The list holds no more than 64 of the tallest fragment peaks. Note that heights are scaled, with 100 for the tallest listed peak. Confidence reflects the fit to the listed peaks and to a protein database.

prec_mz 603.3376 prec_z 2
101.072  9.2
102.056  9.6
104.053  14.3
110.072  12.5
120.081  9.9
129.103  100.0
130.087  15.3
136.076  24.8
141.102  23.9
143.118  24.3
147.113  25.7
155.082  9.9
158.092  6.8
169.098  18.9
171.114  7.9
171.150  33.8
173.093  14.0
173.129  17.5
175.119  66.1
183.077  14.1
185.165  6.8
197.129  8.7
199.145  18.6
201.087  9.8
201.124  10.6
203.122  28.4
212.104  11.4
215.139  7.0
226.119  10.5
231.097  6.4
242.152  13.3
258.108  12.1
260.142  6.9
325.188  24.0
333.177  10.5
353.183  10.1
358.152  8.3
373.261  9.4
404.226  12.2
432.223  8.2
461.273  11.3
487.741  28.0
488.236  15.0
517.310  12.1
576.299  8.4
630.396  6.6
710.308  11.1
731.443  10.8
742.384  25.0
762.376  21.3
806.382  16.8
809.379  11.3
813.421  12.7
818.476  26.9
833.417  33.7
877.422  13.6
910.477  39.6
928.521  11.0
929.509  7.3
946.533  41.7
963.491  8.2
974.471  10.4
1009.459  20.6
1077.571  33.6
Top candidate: KMQSTLISAAR 0.99
Chemical formula: C50H92N16O16S
Calculated monoisotopic mass: 1204.6598 Da
Error: +0.7 ppm
Bonds covered: 8 of 10
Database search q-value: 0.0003
From protein: DNA mismatch repair protein Msh2 (MSH2, P43246)
Organism: Homo sapiens
Observed mass: 1204.661 Da
Residues the ladder does not order: S8-A10
Fragment assignments:
101.072: Q immonium
104.053: M immonium
158.092: y_1-17
175.119: y_1
260.142: b_2
404.226: y_4
517.310: y_5
630.396: y_6
731.443: y_7
818.476: y_8
928.521: y_9-18
929.509: y_9-17
946.533: y_9
1077.571: y_10

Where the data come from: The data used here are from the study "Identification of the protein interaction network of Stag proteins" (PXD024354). The sample under study is from Homo sapiens. Conditions of this sample: strain: HCT116 RAD21-mAID-mClover OsTIR1; material: chromatin-bound protein immunoprecipitate. The digestion used trypsin. Acquired on Q Exactive. These are deconvoluted peaks, so an ion of higher charge, the precursor included, can appear at its 1+ m/z.